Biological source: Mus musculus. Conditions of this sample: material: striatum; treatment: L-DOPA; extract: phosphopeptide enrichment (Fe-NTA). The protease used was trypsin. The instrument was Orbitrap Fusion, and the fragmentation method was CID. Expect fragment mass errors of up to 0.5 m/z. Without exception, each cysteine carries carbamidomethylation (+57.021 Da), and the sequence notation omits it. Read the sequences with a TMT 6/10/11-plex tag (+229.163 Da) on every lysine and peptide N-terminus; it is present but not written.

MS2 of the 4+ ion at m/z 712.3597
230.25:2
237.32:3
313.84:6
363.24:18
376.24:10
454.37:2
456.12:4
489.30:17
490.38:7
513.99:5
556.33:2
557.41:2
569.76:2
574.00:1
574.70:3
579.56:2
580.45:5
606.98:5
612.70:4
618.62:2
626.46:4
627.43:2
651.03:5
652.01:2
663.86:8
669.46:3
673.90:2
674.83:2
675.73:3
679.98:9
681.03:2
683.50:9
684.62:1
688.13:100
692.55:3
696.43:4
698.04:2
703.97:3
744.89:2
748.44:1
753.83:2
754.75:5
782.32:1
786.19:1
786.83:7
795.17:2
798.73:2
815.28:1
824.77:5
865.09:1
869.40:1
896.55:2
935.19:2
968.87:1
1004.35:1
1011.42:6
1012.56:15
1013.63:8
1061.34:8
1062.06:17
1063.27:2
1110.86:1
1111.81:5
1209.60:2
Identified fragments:
313.84,y3 2+
363.24,y4 2+
376.24,y1
489.30,y2
490.38,y2 iso1
626.46,y3
683.50,y14-H2O 3+
688.13,precursor-H3PO4 4+
896.55,b6
1011.42,b7
1012.56,b15-H3PO4 2+
Plausible peptides:
- HSPTEDDES[+79.9663]AKAEADVHLK	almost certain, 98%
Mods: phosphorylation on S9
Elemental formula: C110[13C]12H196N28[15N]3O44P
Calculated monoisotopic mass: 2845.4104 Da
From protein: Microtubule-associated protein 1B (Map1b, P14873)
Position in protein: 966-984
Species: Mus musculus
Neutral mass: 2845.410 Da
Order not fixed by the main ion series: H1-D6, E8-D15